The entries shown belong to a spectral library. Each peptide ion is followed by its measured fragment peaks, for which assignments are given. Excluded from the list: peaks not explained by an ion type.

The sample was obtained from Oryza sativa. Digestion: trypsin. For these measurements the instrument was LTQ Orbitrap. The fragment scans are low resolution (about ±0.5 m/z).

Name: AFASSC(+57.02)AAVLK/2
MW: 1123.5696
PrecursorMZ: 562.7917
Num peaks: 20
191.14 15 a2
219.03 31 b2
260.16 8 y2
290.21 11 b3
359.44 16 y3
377.18 7 b4
413.28 3 y4-NH3
453.86 19 y9++
553.70 65 precursor-H2O++
661.41 23 y6
662.23 5 y6 13C
748.41 30 y7
766.18 12 b8
835.37 60 y8
847.23 13 b9-H2O
865.47 15 b9
888.38 21 y9-H2O
906.46 100 y9
960.46 3 b10-H2O
978.44 16 b10
Confidence in the match: 99%

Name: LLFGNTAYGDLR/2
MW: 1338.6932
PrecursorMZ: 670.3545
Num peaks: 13
288.32 63 y2
403.45 11 y3 or a4
460.36 31 y4
557.28 100 y10++
623.43 64 y5
694.47 38 y6
795.49 25 y7
796.59 13 y7 13C
863.42 15 b8-NH3
909.49 20 y8
966.57 58 y9
1034.51 19 b10-H2O
1113.56 70 y10
Confidence in the match: 99%

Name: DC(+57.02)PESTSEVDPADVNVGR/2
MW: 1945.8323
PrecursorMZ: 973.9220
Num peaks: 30
445.16 26 y4
502.26 5 b4
544.34 7 y5
690.22 5 b6
712.17 4 y7-H2O
730.21 4 y7
759.25 9 b7-H2O
760.15 4 b7-H2O 13C
827.50 86 y8
836.50 71 y16++
888.23 6 b8-H2O
906.43 13 b8
924.41 4 y9-H2O
942.44 100 y9
943.44 4 y9 13C
987.30 11 b9-H2O
1005.33 31 b9
1041.57 22 y10
1102.21 5 b10-H2O
1120.09 28 b10
1170.45 10 y11
1257.63 27 y12
1288.27 7 b12
1358.79 9 y13
1445.44 10 y14
1484.44 7 b14-H2O
1502.34 20 b14
1671.44 9 y16
1715.43 19 b16
1772.66 8 b17
Confidence in the match: 99%

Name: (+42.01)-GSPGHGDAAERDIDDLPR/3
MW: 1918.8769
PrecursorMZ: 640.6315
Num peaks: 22
385.22 46 y3
386.28 7 y3 13C
478.25 3 b5
500.24 35 y4
501.29 10 y4 13C
535.16 4 b6
578.95 100 y16+++
587.82 9 b12-H2O++
596.98 10 b12++
607.88 18 y17+++
632.10 15 b7-H2O
702.07 28 b14-H2O++
710.86 16 b14++
722.05 30 y13++
728.40 4 y6
759.58 67 b15-H2O++
768.31 23 b15++
790.62 12 y14++
819.16 20 y15++
843.33 3 y7
867.65 12 y16++
921.40 2 b10
Confidence in the match: 99%

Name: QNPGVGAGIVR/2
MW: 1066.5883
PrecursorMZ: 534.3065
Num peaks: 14
225.13 1 b2-H2O
226.18 3 b2-NH3
243.13 6 b2
274.13 3 y2
380.00 4 b4-NH3
413.27 18 y9++
444.34 5 y4
496.21 3 b5
525.44 100 precursor-H2O++
572.32 30 y6
573.31 1 y6 13C
607.14 3 b7-NH3
671.53 2 y7
825.47 25 y9
Confidence in the match: 99%

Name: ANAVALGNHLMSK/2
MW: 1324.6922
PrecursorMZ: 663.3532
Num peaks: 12
234.20 14 y2
257.15 22 b3
328.23 29 a4
410.16 16 b5-NH3
786.34 100 y7
848.41 20 b9
899.66 84 y8
970.75 92 y9
1069.61 22 y10
1075.48 19 b11-NH3
1092.43 28 b11
1140.81 20 y11
Confidence in the match: 99%